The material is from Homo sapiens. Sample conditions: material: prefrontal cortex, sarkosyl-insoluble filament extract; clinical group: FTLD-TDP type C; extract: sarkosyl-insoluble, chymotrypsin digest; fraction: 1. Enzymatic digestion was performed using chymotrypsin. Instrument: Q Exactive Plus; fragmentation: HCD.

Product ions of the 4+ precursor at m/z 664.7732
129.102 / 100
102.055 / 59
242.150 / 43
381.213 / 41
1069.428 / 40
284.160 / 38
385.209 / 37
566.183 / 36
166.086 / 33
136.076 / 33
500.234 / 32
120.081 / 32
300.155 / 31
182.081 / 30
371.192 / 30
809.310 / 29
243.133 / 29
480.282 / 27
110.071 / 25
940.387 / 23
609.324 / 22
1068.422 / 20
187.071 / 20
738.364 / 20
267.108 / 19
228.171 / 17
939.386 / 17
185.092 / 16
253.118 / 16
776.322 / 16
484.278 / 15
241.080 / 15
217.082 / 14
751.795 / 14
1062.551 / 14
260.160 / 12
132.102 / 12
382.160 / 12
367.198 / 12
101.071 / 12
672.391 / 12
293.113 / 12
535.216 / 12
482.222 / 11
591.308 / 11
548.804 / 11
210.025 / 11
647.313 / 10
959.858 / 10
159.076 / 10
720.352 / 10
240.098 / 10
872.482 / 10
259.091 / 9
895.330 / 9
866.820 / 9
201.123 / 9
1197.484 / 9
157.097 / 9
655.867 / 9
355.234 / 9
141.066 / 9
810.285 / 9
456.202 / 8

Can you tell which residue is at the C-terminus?
The residue is phenylalanine (F).

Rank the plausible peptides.
* ADIMAKSC(cam)HDEEDDDGEEEVKSF [very strong, 99%]

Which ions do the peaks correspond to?
102.055: immonium E
110.071: immonium H
120.081: immonium F
159.076: a2
166.086: y1
187.071: b2
253.118: y2
300.155: b3
381.213: y3
480.282: y4
591.308: y5-H2O
609.324: y5
720.352: y6-H2O
738.364: y6
751.795: b13^2+
809.310: b14^2+
866.820: b15^2+
895.330: b16^2+
959.858: b17^2+

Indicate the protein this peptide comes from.
Ryanodine receptor 2 (RYR2, Q92736), residues 3692 to 3714.